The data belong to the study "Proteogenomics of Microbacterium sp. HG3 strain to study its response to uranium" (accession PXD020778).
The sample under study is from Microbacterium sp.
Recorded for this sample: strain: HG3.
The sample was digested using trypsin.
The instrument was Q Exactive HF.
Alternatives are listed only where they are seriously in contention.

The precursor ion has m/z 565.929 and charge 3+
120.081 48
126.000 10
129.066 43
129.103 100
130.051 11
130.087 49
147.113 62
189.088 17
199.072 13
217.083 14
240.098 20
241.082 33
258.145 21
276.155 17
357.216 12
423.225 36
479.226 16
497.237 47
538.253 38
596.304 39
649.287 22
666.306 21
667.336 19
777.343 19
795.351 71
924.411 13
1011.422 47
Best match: EQKEVASEEQDFEK 0.99
Mods: none
Calculated mass: 1694.7635 Da
Share of listed intensity explained: 91%
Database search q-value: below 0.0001
Observed mass: 1694.765 Da
Order not fixed by the main ion series: E1-A6
Fragment assignments: imm. F 120.081, y1-H2O+ 129.103, y1-NH3+ 130.087, y1+ 147.113, internal SE-CO 189.088, internal SE-H2O 199.072, internal SE 217.083, b2-H2O+ 240.098, b2-NH3+ 241.082, y2-H2O+ 258.145, y2+ 276.155, internal KEV 357.216, y3+ 423.225, b4-H2O+ 497.237, y4+ 538.253, b5-H2O+ 596.304, y5-NH3+ 649.287, y5+ 666.306, b6-H2O+ 667.336, y6-H2O+ 777.343, y6+ 795.351, y7+ 924.411, y8+ 1011.422